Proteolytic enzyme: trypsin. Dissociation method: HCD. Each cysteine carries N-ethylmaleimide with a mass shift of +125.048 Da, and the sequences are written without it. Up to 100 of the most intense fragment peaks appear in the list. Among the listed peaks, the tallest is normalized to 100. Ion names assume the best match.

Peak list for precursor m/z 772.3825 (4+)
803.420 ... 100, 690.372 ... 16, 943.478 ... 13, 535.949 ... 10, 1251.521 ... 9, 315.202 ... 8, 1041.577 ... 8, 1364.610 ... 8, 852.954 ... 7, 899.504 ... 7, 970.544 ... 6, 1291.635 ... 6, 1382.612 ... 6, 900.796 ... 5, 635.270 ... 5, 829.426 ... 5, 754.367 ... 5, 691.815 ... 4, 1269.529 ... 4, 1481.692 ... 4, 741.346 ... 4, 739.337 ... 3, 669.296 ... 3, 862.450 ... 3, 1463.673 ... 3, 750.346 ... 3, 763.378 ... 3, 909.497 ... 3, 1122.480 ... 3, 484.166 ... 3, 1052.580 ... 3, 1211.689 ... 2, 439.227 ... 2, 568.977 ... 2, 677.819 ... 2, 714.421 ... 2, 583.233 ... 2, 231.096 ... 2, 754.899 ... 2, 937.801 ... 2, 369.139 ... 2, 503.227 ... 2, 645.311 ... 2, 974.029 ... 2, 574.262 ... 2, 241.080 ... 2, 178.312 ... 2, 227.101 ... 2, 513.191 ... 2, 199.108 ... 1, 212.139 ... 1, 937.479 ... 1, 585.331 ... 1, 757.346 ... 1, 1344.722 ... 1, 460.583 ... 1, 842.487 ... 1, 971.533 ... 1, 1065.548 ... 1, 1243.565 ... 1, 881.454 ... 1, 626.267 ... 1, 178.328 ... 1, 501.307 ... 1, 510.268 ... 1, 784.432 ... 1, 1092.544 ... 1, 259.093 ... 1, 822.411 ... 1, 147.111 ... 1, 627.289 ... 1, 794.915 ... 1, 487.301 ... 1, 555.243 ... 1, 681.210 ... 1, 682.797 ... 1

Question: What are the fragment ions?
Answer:
ion	m/z
y1 +K	147.111
y3 +PA	315.202
y6 +AAQ	585.331
y9 +AGA	784.432
y14^2+	690.372
y14^3+	460.583
y15^2+ +E	754.899
y16^2+ +P	803.420
y16^3+	535.949
y17^2+ +V	852.954
y17^3+	568.977
y18^2+ +L	909.497
y19^2+ +E	974.029
y24^3+	829.426
y25^3+ +V	862.450
y26^3+ +D	900.796
y27^3+ +Q	943.478
b2 +EE	259.093
b6	757.346
b11	1269.529
b11^2+	635.270
b12 +L	1382.612
b12^2+	691.815
b13 +V	1481.692
b13^2+	741.346
y16-17^2+	794.915
b2-18	241.080
b3-18	369.139
b4-18	484.166
b5-18	583.233
b6-18	739.337
b10-18	1122.480
b11-18	1251.521
b11-18^2+	626.267
b12-18	1364.610
b12-18^2+	682.797
b13-18	1463.673
a2	231.096
int. PE-28	199.108
int. PE	227.101
int. PNGDE	513.191

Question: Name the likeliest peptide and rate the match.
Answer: EEQDVRPNGDELVPEPQRDVAGAAAQPAK (almost certain, 99%)

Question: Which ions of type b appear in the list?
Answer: b2, b6, b11, b12 and b13.